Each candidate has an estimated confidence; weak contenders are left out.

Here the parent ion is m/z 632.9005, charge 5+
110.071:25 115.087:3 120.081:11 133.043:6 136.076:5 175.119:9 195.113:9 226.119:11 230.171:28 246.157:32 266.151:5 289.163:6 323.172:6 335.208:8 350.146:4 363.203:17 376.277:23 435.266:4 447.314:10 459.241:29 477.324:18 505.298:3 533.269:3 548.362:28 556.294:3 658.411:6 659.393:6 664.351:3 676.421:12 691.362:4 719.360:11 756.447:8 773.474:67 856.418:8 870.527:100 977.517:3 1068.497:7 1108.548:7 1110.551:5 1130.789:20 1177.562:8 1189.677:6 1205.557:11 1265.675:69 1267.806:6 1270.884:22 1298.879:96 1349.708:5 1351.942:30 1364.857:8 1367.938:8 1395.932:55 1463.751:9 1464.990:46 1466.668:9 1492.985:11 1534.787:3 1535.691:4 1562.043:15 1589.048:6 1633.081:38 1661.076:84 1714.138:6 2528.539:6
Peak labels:
ion	m/z
y1 +R	175.12
y2 +A	246.16
y5 +TAD	533.27
y9	1189.68
y10 +C(+57.02)	1349.71
y11 +N	1463.75
y12 +A	1534.79
b2 +(+229.16)-ND	459.24
b3 +P	556.29
b4 +Y	719.36
b5 +H	856.42
b7 +PD	1068.50
b8 +H	1205.56
b10 +FN	1466.67
a4	691.36
a8	1177.56
immonium H	110.07
immonium F	120.08
immonium C(cam)	133.04
immonium Y	136.08
cleaved tag	230.17
Peptide candidates:
1) (+229.16)-NDPYHPDHFNC(+57.02)ANC(+57.02)GK(+229.16)ELTADAR (confident, 99%)
PTMs: a TMT 6/10/11-plex tag on the N-terminus, carbamidomethylation on C11, carbamidomethylation on C14 and a TMT 6/10/11-plex tag on K16
Elemental formula: C128[13C]8H204N38[15N]2O43S2
Explained intensity: 21%

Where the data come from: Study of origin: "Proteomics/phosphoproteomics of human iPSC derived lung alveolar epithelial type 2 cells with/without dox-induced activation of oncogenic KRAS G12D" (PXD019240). Derived from Homo sapiens. The sample: strain: iPSC line with NKX2-1 GFP and SFTPC tdTomato reporters; material: iPSC-derived alveolar epithelial type 2 cells; genotype: doxycycline-inducible KRAS G12D in AAVS1; extract: whole proteome; tmt mix: doxycycline vs vehicle. Digestion was done with trypsin. The spectra were recorded on Q Exactive HF-X. These are deconvoluted peaks, so an ion of higher charge, the precursor included, can appear at its 1+ m/z.